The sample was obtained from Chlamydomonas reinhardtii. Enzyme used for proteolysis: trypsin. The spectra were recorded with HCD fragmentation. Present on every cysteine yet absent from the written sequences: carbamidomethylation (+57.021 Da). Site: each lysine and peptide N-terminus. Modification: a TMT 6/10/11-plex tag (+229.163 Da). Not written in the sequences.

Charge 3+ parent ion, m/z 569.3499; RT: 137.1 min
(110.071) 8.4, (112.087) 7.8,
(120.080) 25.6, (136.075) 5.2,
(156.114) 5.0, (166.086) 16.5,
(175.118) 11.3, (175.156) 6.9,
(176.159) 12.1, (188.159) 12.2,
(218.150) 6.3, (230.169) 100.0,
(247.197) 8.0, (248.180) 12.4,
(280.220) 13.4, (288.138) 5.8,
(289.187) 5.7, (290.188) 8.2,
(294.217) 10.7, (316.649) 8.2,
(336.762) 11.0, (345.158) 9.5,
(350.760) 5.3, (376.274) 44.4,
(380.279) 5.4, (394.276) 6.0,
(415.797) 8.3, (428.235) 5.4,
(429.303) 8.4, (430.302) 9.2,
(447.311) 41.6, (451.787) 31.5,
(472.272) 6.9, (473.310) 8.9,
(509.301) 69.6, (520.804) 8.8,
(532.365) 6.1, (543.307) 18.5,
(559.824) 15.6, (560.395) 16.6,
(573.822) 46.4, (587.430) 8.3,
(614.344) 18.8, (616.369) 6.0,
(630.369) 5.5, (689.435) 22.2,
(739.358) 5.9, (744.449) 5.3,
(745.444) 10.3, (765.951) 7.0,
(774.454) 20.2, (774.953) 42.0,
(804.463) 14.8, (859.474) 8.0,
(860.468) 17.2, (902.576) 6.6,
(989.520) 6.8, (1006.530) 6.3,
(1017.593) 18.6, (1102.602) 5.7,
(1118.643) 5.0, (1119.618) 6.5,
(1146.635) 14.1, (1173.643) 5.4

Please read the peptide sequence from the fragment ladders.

The uncharged mass of the precursor at m/z 569.3499 (3+) is 1705.028 Da.

y series from the C-terminal end, starting value H2O + H+ (19.018):
y1 376.274: +357.256 = K(+229.16)
y2 447.311: +71.037 = A
y3 560.395: +113.084 = L/I
y4 689.435: +129.040 = E
y5 804.463: +115.028 = D
y7 1006.530: +202.067 = a gap that could be A + M, or D + S
The whole peptide (MH+) lies 699.51 above the last y ion, matching a gap that could be K(+229.16) + L/I, after taking off the terminal +229.16

b series, read from the N-terminus, starting from a proton (1.007):
b1 587.430: +586.423 = K(+229.16) with the terminal +229.16
b? 902.576: +315.146 = a gap, left open
b? 1017.593: +115.017 = D
b? 1146.635: +129.042 = E
End of the b ladder to MH+ - H2O: 541.39 = a gap, left open

Across the two ladders, b 587.430 to the complement of y 1006.530: 113.08 = L/I

The steps fix KL(202.067 Da)DELAK, where a mass stands for residues that they leave open. L = Leu or Ile.

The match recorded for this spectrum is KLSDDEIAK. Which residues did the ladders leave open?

202.067: SD, 202.059 by calculation
The peptide's calculated mass is 1705.023 Da.

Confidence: 99%
Peak labels: 230.169 is tag ion; 294.217 is b1^2; 350.760 is b2^2; 376.274 is y1; 394.276 is b3^2; 429.303 is y2-H2O; 447.311 is y2; 451.787 is b4^2; 509.301 is b5^2; 560.395 is y3; 573.822 is b6^2; 587.430 is b1; 630.369 is b7^2; 689.435 is y4; 804.463 is y5; 902.576 is b4; 1006.530 is y7; 1017.593 is b5; 1118.643 is a6; 1146.635 is b6